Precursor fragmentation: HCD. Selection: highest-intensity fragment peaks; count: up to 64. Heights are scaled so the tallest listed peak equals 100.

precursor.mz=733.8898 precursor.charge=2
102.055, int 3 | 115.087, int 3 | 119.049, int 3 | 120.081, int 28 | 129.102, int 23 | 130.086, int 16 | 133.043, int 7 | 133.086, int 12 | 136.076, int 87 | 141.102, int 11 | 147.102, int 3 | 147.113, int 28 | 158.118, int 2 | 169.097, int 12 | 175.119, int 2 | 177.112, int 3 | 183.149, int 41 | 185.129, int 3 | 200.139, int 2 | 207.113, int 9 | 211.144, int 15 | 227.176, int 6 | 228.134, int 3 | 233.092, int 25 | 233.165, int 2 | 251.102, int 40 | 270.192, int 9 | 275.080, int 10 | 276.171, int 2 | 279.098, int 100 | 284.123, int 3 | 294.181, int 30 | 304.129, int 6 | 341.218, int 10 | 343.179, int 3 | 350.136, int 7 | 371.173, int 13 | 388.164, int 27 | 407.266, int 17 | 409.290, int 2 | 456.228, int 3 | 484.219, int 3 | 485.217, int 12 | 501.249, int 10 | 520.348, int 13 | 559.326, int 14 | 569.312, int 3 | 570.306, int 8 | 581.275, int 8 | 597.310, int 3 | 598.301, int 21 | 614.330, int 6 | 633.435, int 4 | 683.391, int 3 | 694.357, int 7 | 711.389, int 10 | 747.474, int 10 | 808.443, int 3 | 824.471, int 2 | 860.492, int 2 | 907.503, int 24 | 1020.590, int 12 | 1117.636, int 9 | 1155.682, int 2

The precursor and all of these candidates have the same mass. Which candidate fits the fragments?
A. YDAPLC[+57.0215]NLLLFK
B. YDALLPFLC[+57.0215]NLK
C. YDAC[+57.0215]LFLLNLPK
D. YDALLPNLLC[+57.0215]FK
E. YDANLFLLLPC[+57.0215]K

Answer A: YDAPLC[+57.0215]NLLLFK. Looking at matched b and y ions, we get 12 for A, 5 for B, 5 for C, 6 for D and 5 for E.

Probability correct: 99%
Fragment matches: [(279.098, "b2"), (136.076, "imm. Y"), (183.149, "internal PL-CO"), (251.102, "a2"), (294.181, "y2"), (120.081, "imm. F"), (147.113, "y1"), (388.164, "internal LC[+57.0215]N"), (907.503, "y7"), (129.102, "y1-H2O"), (598.301, "internal PLC[+57.0215]NL"), (407.266, "y3"), (130.086, "y1-NH3"), (211.144, "internal PL"), (559.326, "y9(2+)"), (371.173, "internal PLC[+57.0215]"), (520.348, "y4"), (485.217, "internal PLC[+57.0215]N"), (1020.590, "y8"), (169.097, "internal AP"), (141.102, "internal AP-CO"), (275.080, "internal C[+57.0215]N"), (341.218, "internal NLL"), (747.474, "y6"), (501.249, "internal LC[+57.0215]NL"), (711.389, "internal PLC[+57.0215]NLL"), (1117.636, "y9"), (350.136, "b3"), (133.043, "imm. C(cam)"), (227.176, "internal LL"), (633.435, "y5"), (228.134, "internal NL"), (284.123, "internal DAP"), (200.139, "internal NL-CO"), (276.171, "y2-H2O")]